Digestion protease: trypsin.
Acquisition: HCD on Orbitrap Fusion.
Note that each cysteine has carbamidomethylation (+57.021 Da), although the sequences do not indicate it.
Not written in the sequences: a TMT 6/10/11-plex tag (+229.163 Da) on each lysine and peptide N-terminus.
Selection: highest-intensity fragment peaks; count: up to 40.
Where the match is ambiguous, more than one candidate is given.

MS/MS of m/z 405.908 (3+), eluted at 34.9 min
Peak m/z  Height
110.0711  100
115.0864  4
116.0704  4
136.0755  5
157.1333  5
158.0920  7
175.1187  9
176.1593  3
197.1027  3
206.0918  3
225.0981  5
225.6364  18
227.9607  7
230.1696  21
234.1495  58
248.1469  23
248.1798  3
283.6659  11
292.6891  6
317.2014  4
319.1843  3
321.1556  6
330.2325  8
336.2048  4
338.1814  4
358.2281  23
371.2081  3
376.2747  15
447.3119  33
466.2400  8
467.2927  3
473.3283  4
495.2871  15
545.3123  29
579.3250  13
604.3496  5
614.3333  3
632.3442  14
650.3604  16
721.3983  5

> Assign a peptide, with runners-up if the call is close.
SIDSHAK
Estimated probability: 0.99

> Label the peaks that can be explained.
- 376.2747: y1
- 447.3119: y2
- 292.6891: y3^2
- 336.2048: y4^2
- 317.2014: b1
- 545.3123: b3
- 632.3442: b4
- 614.3333: b4-H2O
- 604.3496: a4
- 197.1027: SH-CO internal
- 225.0981: SH internal
- 110.0711: imm(H)
- 230.1696: intact tag

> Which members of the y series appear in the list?
y1, y2, y3 and y4.

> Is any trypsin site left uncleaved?
Zero.